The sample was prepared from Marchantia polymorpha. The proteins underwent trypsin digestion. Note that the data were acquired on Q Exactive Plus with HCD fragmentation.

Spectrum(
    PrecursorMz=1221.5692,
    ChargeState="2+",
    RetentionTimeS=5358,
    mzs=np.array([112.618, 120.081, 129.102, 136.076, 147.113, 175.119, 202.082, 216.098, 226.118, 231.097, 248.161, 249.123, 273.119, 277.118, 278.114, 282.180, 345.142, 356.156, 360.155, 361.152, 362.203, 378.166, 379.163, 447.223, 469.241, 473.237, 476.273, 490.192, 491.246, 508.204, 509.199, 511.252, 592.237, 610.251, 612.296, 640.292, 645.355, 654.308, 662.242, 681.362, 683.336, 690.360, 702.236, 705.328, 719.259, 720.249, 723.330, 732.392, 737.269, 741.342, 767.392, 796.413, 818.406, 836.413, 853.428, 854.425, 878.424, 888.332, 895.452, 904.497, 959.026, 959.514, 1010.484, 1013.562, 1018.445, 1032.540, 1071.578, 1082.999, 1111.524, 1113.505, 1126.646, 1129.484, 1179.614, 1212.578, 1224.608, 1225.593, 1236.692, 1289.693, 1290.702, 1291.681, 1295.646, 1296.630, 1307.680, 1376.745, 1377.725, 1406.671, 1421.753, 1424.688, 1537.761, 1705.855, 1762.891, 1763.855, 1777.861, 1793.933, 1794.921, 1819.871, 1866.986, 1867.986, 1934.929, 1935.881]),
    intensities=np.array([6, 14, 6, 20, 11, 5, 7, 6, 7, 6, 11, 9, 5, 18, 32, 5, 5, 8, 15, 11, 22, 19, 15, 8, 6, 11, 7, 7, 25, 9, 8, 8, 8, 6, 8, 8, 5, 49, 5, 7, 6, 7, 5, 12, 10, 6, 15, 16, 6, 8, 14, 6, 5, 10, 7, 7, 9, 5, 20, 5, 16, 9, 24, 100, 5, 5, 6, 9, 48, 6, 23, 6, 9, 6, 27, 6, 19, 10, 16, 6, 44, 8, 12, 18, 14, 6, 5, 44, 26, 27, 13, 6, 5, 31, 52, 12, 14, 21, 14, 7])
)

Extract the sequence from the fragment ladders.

At charge 2+, a precursor m/z of 1221.5692 gives a neutral mass of 2441.124 Da.

y ladder, starting at 19.018 for water plus a proton, read from the C-terminus:
y1 147.113: +128.095 = K
y2 248.161: +101.048 = T
y3 362.203: +114.042 = N
y4 491.246: +129.043 = E
y5 654.308: +163.062 = Y
y6 767.392: +113.084 = L/I
y7 895.452: +128.060 = Q
y8 1010.484: +115.032 = D
y9 1111.524: +101.040 = T
y10 1224.608: +113.084 = L/I
y11 1295.646: +71.038 = A
y12 1424.688: +129.042 = E
y13 1537.761: +113.073 = L/I
y15 1705.855: +168.094 = a gap that may be A + P (this step gives no order)
y16 1762.891: +57.036 = G
y18 1934.929: +172.038 = a gap that may be D + G (this step gives no order)
From the end of the y ladder to the whole peptide (MH+): 507.20 = residues not identified by this step

The b series goes from the N-terminus, and its starting value is a proton (1.007):
b2 278.114: +277.107 = a gap that may be N + Y (this step gives no order)
b3 379.163: +101.049 = T
b4 508.204: +129.041 = E
b? 737.269: +229.065 = a gap that may be D + N (this step gives no order)
b? 1018.445: +281.176 = residues not identified by this step

That gives [277.107]TE[172.038]G[168.094]LEALTDQLYENTK; these steps do not settle the rest. Mass does not tell L from I, so L stands for either.

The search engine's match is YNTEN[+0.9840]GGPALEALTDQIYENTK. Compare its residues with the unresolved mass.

Gap 277.107 -> YN (277.106)
Gap 172.038 -> N[+0.9840]G (172.048)
Gap 168.094 -> PA (168.090)
Calculated mass 2441.123 Da; observed 2441.124 Da.

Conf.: 0.95
Ion assignments:
y1	147.11
y2	248.16
y3	362.20
y4	491.25
y5	654.31
y6	767.39
y7	895.45
y8	1010.48
y9	1111.52
y10	1224.61
y11	1295.65
y12	1424.69
y13	1537.76
y15	1705.86
y15^2+	853.43
y16	1762.89
y18	1934.93
y20^2+	1083.00
b2	278.11
b3	379.16
b4	508.20
b7	737.27
b10	1018.45
y1-H2O	129.10
y4-H2O	473.24
y7-NH3	878.42
y12-H2O	1406.67
b3-H2O	361.15
b4-H2O	490.19
b6-H2O	662.24
b7-H2O	719.26
b7-NH3	720.25
b9-NH3	888.33
b11-H2O	1129.48
precursor-H2O^2+	1212.58
int(NT)	216.10
int(GPA)	226.12
int(TE)	231.10
int(PAL)	282.18
int(NTE)	345.14
immonium Y	136.08